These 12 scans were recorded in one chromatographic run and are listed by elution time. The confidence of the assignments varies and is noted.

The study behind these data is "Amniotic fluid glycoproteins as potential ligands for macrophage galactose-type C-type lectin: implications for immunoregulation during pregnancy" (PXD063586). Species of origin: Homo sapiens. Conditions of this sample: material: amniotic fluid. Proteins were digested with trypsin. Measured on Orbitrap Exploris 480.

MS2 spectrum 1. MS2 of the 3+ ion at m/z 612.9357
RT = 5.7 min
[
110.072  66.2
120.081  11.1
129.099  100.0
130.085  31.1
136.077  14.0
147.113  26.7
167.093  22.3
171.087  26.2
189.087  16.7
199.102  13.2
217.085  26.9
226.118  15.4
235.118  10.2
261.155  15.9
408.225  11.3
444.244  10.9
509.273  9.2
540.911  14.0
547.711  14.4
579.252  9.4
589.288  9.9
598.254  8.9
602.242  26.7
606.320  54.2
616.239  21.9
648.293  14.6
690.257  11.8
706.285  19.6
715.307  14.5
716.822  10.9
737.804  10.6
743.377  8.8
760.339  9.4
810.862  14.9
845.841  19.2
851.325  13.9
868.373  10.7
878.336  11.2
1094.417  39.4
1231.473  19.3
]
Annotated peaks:
mz,ion
110.072,imm H
606.320,y5
1094.417,b9
130.085,y1-NH3
217.085,b2
147.113,y1
616.239,b10²⁺
706.285,b12-H2O²⁺
1231.473,b10
845.841,b14²⁺
189.087,a2
261.155,y2
810.862,y13²⁺
648.293,y10²⁺
547.711,b9²⁺
540.911,y13³⁺
851.325,b7
408.225,y3
120.081,imm F
716.822,y11²⁺
868.373,y14²⁺
235.118,int. HP
579.252,y14³⁺
760.339,y12²⁺
509.273,y4
743.377,y6
ID: TDTSHH[Carbamidomethyl]DQDHPTFNK
How sure: 55%
Close rivals: TDTSHHD[Carbamidomethyl]QDHPTFNK (10%); another sequence or form (35%)
Positional isomers that this scan does not fully resolve.
Measured neutral mass: 1835.785 Da

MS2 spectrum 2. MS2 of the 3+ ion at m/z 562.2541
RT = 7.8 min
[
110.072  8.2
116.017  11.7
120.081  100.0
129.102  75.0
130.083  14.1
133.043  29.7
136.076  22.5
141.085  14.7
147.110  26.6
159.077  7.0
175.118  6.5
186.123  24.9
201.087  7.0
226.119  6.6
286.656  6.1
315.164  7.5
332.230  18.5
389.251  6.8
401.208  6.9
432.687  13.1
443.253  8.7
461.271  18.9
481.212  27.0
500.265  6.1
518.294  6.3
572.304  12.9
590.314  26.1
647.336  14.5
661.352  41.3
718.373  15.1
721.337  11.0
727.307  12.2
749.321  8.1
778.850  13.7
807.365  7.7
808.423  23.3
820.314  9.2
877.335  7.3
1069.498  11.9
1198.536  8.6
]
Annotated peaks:
mz,ion
120.081,imm F
129.102,y1-H2O
661.352,y6
133.043,imm C(cam)
590.314,y5
186.123,int. GK
808.423,y7
461.271,y4
332.230,y3
778.850,y13²⁺
572.304,y5-H2O
1069.498,y9
721.337,y12²⁺
1198.536,y10
315.164,int. EGK
877.335,b7
201.087,int. AE
286.656,y5-H2O²⁺
ID: [Carbamidomethyl]-ADDKETC[Carbamidomethyl]FAEEGKK
How sure: 70%
Close rivals: another sequence or form (30%)
Measured neutral mass: 1683.740 Da

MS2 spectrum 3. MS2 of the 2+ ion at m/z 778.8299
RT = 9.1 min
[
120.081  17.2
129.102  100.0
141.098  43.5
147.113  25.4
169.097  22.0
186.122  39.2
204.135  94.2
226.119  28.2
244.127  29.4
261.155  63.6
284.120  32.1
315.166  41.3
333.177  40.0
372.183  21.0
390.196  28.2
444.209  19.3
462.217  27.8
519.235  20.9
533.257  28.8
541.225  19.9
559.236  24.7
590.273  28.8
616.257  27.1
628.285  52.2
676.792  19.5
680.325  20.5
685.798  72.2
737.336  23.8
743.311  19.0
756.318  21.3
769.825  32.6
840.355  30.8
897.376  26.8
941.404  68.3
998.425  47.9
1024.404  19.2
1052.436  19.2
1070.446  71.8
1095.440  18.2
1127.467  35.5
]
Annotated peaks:
mz,ion
129.102,y1-H2O
204.135,y2
685.798,y11²⁺
1070.446,y9
941.404,y8
628.285,y10²⁺
315.166,y3-H2O
333.177,y3
186.122,y2-H2O
769.825,parent-H2O²⁺
840.355,y7
533.257,y5
462.217,y4
616.257,b5
147.113,y1
680.325,y6
676.792,y11-H2O²⁺
444.209,y4-H2O
1052.436,y9-H2O
1024.404,b8
743.311,y12²⁺
1095.440,b9
120.081,imm F
ID: ADDK[Carbamidomethyl]ETC[Carbamidomethyl]FAEEGK
How sure: 70%
Close rivals: another sequence or form (30%)
Measured neutral mass: 1555.645 Da

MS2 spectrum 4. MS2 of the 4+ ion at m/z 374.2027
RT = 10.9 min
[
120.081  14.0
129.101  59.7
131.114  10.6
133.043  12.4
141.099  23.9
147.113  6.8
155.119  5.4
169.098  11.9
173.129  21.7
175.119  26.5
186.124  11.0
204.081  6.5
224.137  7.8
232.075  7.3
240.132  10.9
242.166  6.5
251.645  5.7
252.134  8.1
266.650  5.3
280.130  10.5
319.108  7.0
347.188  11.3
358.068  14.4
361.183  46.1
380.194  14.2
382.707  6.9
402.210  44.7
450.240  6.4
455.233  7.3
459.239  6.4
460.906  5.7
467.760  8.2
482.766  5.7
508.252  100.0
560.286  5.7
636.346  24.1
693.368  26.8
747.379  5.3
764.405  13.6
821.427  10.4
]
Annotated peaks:
mz,ion
508.252,y4
361.183,y3
175.119,y1
636.346,y5
120.081,imm F
764.405,y6
133.043,imm C(cam)
319.108,int. C[Carbamidomethyl]AS
382.707,y6²⁺
459.239,b3
482.766,y8²⁺
747.379,y6-NH3
ID: [Carbamidomethyl]-LKC[Carbamidomethyl]ASLQKFGER
How sure: 40%
Close rivals: LK[Carbamidomethyl]C[Carbamidomethyl]ASLQKFGER (30%); another sequence or form (30%)
Positional isomers that this scan does not fully resolve.
Measured neutral mass: 1492.782 Da

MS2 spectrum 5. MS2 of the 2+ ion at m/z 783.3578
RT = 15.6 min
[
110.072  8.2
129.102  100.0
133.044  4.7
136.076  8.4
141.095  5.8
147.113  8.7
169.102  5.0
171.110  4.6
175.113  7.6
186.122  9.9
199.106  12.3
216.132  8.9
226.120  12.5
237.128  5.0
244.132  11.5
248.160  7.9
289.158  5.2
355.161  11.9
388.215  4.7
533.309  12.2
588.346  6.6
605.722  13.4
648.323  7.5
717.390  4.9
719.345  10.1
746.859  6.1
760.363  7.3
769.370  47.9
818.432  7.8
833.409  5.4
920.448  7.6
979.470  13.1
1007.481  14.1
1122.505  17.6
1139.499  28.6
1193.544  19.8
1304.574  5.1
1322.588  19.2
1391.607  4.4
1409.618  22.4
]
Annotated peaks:
mz,ion
129.102,a1
1409.618,y13
1193.544,y11
1322.588,y12
1122.505,y10
1007.481,y9
226.120,b2-H2O
533.309,y4
355.161,b3-H2O
244.132,b2
216.132,a2
147.113,y1
248.160,y2
920.448,y8
833.409,y7
1304.574,y12-H2O
1391.607,y13-H2O
ID: [Carbamidomethyl]-VSEADSSNADWVTK
How sure: 75%
Close rivals: another sequence or form (25%)
Measured neutral mass: 1564.701 Da

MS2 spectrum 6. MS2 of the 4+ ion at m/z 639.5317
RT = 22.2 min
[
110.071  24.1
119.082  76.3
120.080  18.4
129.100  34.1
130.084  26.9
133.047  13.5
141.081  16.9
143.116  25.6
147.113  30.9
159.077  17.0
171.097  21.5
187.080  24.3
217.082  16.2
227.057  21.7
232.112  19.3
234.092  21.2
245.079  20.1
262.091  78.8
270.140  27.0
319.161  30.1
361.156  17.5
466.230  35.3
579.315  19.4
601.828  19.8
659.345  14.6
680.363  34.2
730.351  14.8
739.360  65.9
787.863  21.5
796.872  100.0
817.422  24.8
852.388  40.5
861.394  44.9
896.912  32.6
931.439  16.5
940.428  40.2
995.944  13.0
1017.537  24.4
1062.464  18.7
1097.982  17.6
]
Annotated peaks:
mz,ion
796.872,y13²⁺
861.394,y14²⁺
852.388,y14-H2O²⁺
940.428,y16²⁺
466.230,y4
680.363,y6
896.912,y15²⁺
147.113,y1
319.161,y3
130.084,y1-NH3
817.422,y7
1017.537,y9
110.071,imm H
787.863,y13-H2O²⁺
234.092,a2
245.079,int. DE
579.315,y5
1062.464,y18²⁺
120.080,imm F
1097.982,y19²⁺
361.156,b3
159.077,int. SA
217.082,int. ES
995.944,y17-H2O²⁺
ID: TC[Carbamidomethyl]VADESAENC[Carbamidomethyl]DK[Carboxymethyl]SLHTLFGDK
How sure: 70%
Close rivals: another sequence or form (30%)
Measured neutral mass: 2554.098 Da

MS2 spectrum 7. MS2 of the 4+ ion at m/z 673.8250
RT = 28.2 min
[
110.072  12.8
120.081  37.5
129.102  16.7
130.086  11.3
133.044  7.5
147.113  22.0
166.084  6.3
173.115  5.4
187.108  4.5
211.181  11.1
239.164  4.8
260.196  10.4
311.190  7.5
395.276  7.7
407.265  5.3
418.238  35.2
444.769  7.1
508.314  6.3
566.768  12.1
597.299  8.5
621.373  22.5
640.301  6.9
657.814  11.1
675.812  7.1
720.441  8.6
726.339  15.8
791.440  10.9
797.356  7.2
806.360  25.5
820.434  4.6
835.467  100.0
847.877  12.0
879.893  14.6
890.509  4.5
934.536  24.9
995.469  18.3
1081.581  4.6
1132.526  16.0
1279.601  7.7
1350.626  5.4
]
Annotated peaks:
mz,ion
835.467,b7
120.081,imm F
418.238,b7²⁺
806.360,y13²⁺
934.536,b8
621.373,b5
147.113,y1
995.469,y8
129.102,y1-H2O
1132.526,y9
726.339,y12²⁺
110.072,imm H
566.768,y9²⁺
130.086,y1-NH3
211.181,a2
260.196,y2
720.441,b6
1279.601,y10
395.276,b3
133.044,imm C(cam)
311.190,b5²⁺
797.356,y13-H2O²⁺
640.301,y10²⁺
508.314,y4
1350.626,y11
407.265,y3
1081.581,b9
ID: [Delta:H(2)C(2)]-LVRPEVDVM[Oxidation]C[Carbamidomethyl]TAFHDNEETFLK
How sure: 85%
Close rivals: another sequence or form (15%)
Precursor mass error: +1.3 ppm; Bond coverage: 15 of 21; Measured neutral mass: 2691.271 Da

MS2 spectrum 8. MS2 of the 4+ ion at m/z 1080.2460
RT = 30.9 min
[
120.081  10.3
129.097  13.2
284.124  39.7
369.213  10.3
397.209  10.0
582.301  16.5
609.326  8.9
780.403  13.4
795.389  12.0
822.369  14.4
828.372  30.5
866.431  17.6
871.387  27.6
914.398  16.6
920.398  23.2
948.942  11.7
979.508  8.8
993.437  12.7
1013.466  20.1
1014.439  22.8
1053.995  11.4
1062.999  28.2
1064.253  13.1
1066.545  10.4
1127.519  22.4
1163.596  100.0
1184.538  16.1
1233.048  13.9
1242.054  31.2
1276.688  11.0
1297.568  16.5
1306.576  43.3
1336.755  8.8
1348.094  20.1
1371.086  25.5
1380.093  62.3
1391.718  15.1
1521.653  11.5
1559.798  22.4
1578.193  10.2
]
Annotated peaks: none made
ID: none found
Measured neutral mass: 4316.955 Da

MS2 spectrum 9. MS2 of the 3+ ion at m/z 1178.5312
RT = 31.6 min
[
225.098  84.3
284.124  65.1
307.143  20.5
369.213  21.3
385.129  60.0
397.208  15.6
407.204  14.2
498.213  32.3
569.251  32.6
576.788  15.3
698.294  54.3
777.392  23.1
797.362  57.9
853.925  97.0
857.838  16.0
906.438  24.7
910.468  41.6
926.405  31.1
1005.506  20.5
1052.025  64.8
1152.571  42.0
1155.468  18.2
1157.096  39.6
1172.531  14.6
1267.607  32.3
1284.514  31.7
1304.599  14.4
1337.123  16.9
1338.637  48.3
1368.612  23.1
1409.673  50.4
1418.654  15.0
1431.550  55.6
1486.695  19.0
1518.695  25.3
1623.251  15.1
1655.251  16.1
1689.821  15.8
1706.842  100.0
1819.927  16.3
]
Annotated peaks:
mz,ion
225.098,b2
284.124,int. PAD
385.129,b3
797.362,b7
698.294,b6
569.251,b5
498.213,b4
1284.514,b11
926.405,b8
1518.695,y27²⁺
369.213,int. PSLA
307.143,y2
1155.468,b10
1655.251,y29²⁺
397.208,int. PADL
1418.654,y25²⁺
1172.531,parent-H2O³⁺
1304.599,y23²⁺
ID: SHC[Carbamidomethyl]IAEVENDEMPADLPSLAADFVESK[Carbamidomethyl]DVC[Carbamidomethyl]K
How sure: 20%
Close rivals: SHC[Carbamidomethyl]IAEVENDEMPADLPSLAADFVE[Carbamidomethyl]SKDVC[Carbamidomethyl]K (5%); another sequence or form (75%)
Positional isomers that this scan does not fully resolve.
Measured neutral mass: 3532.572 Da

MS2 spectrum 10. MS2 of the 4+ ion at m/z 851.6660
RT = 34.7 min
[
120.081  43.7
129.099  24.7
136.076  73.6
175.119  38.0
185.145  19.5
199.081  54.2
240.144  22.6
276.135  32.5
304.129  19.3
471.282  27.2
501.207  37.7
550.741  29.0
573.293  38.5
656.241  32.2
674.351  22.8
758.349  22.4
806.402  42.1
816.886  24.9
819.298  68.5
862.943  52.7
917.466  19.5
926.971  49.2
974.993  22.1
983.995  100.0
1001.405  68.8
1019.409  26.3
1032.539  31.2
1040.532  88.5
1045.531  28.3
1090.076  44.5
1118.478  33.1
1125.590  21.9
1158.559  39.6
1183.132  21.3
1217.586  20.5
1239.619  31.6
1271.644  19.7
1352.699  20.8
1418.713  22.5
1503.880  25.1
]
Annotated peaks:
mz,ion
983.995,y16²⁺
136.076,imm Y
806.402,y13²⁺
573.293,y5
175.119,y1
1239.619,y10
674.351,y6
240.144,b2-CH4SO
974.993,y16-H2O²⁺
1183.132,y20²⁺
ID: RM[Oxidation]PC[Carbamidomethyl]AEDYLSVVLNQLC[Carbamidomethyl]VLHEK[Carboxymethyl]TPVSDR
How sure: 35%
Close rivals: another sequence or form (65%)
Measured neutral mass: 3402.635 Da

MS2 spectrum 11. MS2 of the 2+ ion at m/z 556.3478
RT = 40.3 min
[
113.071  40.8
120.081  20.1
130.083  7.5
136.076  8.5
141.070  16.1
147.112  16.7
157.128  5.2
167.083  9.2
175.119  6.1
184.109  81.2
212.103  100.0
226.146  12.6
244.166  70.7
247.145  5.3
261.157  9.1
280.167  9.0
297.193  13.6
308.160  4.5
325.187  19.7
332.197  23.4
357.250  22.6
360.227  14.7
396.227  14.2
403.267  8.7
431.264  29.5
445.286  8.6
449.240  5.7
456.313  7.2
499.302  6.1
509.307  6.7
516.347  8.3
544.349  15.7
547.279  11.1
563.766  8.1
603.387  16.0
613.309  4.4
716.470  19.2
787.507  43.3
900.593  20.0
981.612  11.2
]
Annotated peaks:
mz,ion
212.103,b2
184.109,a2
244.166,y2
787.507,y7
113.071,a1
431.264,int. ALFV
332.197,int. ALF
357.250,y3
120.081,imm F
900.593,y8
325.187,b3
716.470,y6
147.112,y1
603.387,y5
360.227,int. LFV
396.227,b4
297.193,a3
509.307,b5
247.145,int. FV
308.160,b3-NH3
ID: [Delta:H(2)C(2)]-NALALFVLPK
How sure: 85%
Close rivals: another sequence or form (15%)
Precursor mass error: +0.8 ppm; Bond coverage: 7 of 9; Measured neutral mass: 1110.681 Da

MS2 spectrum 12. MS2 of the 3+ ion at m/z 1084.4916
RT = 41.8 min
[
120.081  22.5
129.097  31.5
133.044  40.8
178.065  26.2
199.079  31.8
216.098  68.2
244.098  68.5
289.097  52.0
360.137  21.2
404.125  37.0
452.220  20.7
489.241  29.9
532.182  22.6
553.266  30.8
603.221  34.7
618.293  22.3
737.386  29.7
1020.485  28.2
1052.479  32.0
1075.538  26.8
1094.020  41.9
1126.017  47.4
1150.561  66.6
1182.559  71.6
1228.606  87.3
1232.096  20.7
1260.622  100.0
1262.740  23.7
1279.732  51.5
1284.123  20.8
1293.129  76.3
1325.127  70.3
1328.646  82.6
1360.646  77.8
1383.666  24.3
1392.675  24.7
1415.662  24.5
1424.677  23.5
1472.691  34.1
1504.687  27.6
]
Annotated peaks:
mz,ion
1328.646,y23-CH4SO²⁺
1360.646,y23²⁺
1293.129,y22-CH4SO²⁺
1182.559,y19²⁺
1325.127,y22²⁺
216.098,a2
1150.561,y19-CH4SO²⁺
289.097,int. C[Carbamidomethyl]Q
1126.017,y18²⁺
1094.020,y18-CH4SO²⁺
133.044,imm C(cam)
404.125,b3
603.221,b5
1472.691,y25-CH4SO²⁺
1052.479,y17²⁺
553.266,y5
737.386,y7
1020.485,y9-H2O
1504.687,y25²⁺
1392.675,y24-CH4SO²⁺
1415.662,y24-H2O²⁺
1424.677,y24²⁺
532.182,b4
120.081,imm F
360.137,int. C[Carbamidomethyl]QA
1232.096,y20²⁺
452.220,y4
ID: [Carbamidomethyl]-GEC[Carbamidomethyl]QAEGVLFFQGDREWFWDLATGTM[Oxidation]K
How sure: 25%
Close rivals: GE[Carbamidomethyl]C[Carbamidomethyl]QAEGVLFFQGDREWFWDLATGTM[Oxidation]K (15%); another sequence or form (60%)
Positional isomers that this scan does not fully resolve.
Measured neutral mass: 3250.453 Da